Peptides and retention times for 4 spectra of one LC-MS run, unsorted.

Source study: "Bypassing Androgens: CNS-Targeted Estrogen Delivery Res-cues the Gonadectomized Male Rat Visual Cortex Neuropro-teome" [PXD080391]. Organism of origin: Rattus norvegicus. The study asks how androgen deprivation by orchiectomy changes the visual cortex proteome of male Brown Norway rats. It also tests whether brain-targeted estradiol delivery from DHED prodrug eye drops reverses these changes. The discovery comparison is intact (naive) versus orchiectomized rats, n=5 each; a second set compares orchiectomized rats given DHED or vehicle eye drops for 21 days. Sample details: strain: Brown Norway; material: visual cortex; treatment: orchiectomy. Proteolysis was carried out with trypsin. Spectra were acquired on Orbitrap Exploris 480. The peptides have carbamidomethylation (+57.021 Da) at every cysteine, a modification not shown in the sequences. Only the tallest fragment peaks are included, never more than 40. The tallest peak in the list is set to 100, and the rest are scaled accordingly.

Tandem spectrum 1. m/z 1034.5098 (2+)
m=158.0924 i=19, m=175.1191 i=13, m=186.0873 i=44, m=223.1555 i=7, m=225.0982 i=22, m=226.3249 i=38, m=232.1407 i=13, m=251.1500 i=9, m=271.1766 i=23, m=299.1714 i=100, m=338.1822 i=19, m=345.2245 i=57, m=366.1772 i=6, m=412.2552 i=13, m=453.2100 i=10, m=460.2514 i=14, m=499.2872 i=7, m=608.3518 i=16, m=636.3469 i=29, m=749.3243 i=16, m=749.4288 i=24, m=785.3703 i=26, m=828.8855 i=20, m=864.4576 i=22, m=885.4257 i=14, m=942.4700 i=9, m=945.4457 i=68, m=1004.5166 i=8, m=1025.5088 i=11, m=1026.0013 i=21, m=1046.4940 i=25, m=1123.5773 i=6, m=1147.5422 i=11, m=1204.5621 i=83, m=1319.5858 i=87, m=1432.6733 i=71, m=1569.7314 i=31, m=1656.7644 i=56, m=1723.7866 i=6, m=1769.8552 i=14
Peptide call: NALISHLDGTTPVCEDIGR
P(correct): 99%
Identified fragments:
| m/z | ion |
|---|---|
| 158.0924 | a2 |
| 175.1191 | y1 |
| 186.0873 | b2 |
| 223.1555 | int. HL-CO |
| 225.0982 | int. SH |
| 232.1407 | y2 |
| 251.1500 | int. HL |
| 271.1766 | a3 |
| 299.1714 | b3 |
| 338.1822 | int. ISH |
| 345.2245 | y3 |
| 366.1772 | int. HLD |
| 412.2552 | b4 |
| 453.2100 | int. SHLD |
| 460.2514 | y4 |
| 499.2872 | b5 |
| 608.3518 | a6 |
| 636.3469 | b6 |
| 749.3243 | y6 |
| 749.4288 | b7 |
| 785.3703 | y14 2+ |
| 828.8855 | y15 2+ |
| 864.4576 | b8 |
| 885.4257 | y16 2+ |
| 945.4457 | y8 |
| 1004.5166 | b10-H2O |
| 1025.5088 | parent-H2O 2+ |
| 1026.0013 | parent-NH3 2+ |
| 1046.4940 | y9 |
| 1123.5773 | b11 |
| 1147.5422 | y10 |
| 1204.5621 | y11 |
| 1319.5858 | y12 |
| 1432.6733 | y13 |
| 1569.7314 | y14 |
| 1656.7644 | y15 |
| 1723.7866 | b16 |
| 1769.8552 | y16 |
RT: 61.2 min

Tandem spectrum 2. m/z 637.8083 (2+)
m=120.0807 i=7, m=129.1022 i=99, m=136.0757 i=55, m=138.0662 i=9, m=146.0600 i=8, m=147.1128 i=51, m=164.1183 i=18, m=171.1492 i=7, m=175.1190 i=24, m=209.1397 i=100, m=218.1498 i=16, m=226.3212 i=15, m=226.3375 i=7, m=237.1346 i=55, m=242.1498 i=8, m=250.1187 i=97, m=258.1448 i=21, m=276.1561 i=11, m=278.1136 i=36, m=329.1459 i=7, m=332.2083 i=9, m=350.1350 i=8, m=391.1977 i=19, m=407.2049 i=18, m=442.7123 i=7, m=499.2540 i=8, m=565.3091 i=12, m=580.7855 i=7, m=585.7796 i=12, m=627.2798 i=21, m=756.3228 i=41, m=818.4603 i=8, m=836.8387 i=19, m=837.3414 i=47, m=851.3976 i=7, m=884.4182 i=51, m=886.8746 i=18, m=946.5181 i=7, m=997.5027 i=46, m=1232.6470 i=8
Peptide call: NYLKEGYMEK
P(correct): 99%
Identified fragments:
| m/z | ion |
|---|---|
| 129.1022 | y1-H2O |
| 136.0757 | imm Y |
| 147.1128 | y1 |
| 250.1187 | a2 |
| 258.1448 | y2-H2O |
| 276.1561 | y2 |
| 278.1136 | b2 |
| 350.1350 | int. EGY |
| 391.1977 | b3 |
| 442.7123 | y7 2+ |
| 499.2540 | y8 2+ |
| 580.7855 | y9 2+ |
| 627.2798 | y5 |
| 756.3228 | y6 |
| 851.3976 | b7-NH3 |
| 884.4182 | y7 |
| 997.5027 | y8 |
Further peaks fit a co-eluting peptide: HVIQSISAQQEKETIAK (3+, m/z 637.35): y2 218.1498, b2 237.1346, b5 565.3091, y7 818.4603, y8 946.5181, y11 1232.6470
RT: 33.8 min

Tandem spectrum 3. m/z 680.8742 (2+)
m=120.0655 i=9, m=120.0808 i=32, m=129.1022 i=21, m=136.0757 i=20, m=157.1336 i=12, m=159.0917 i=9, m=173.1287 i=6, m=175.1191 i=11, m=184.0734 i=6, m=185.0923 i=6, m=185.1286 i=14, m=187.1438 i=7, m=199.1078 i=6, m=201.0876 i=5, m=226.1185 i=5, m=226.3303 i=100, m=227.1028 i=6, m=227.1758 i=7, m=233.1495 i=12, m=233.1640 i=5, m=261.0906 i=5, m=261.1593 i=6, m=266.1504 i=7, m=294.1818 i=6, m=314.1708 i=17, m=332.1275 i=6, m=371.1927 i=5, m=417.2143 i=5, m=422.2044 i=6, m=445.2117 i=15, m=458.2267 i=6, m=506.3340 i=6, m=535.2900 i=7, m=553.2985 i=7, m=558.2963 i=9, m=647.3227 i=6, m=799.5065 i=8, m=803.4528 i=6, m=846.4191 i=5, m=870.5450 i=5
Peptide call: LAEMLPSVSSILT
P(correct): 99%
Identified fragments:
| m/z | ion |
|---|---|
| 120.0655 | y1 |
| 157.1336 | a2 |
| 185.1286 | b2 |
| 233.1495 | y2 |
| 314.1708 | b3 |
| 332.1275 | int. AEM |
| 371.1927 | int. PSVS |
| 417.2143 | a4 |
| 445.2117 | b4 |
| 458.2267 | int. PSVSS |
| 558.2963 | b5 |
| 803.4528 | y8 |
RT: 97.4 min

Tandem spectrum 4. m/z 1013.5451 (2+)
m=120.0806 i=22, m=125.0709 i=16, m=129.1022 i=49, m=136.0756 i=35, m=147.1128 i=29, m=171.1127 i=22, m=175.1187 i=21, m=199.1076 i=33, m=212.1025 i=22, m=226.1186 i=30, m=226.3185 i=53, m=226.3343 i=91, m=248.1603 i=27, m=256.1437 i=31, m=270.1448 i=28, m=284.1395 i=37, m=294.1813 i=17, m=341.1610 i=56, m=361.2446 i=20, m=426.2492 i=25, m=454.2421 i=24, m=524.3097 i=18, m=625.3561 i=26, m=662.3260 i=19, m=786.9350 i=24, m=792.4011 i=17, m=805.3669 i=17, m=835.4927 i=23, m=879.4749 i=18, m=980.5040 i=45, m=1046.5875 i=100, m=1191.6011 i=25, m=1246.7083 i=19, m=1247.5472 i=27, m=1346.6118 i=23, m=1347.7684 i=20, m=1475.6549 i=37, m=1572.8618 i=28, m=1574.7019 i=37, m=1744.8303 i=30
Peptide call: TPAPSPQTSIPNPITYLTK
P(correct): 99%
Identified fragments:
| m/z | ion |
|---|---|
| 129.1022 | y1-H2O |
| 136.0756 | imm Y |
| 147.1128 | y1 |
| 171.1127 | a2 |
| 199.1076 | b2 |
| 212.1025 | int. PN |
| 226.1186 | int. PQ |
| 248.1603 | y2 |
| 270.1448 | b3 |
| 361.2446 | y3 |
| 524.3097 | y4 |
| 625.3561 | y5 |
| 786.9350 | y14 2+ |
| 835.4927 | y7 |
| 980.5040 | b10 |
| 1046.5875 | y9 |
| 1191.6011 | b12 |
| 1246.7083 | y11 |
| 1572.8618 | y14 |
RT: 80.6 min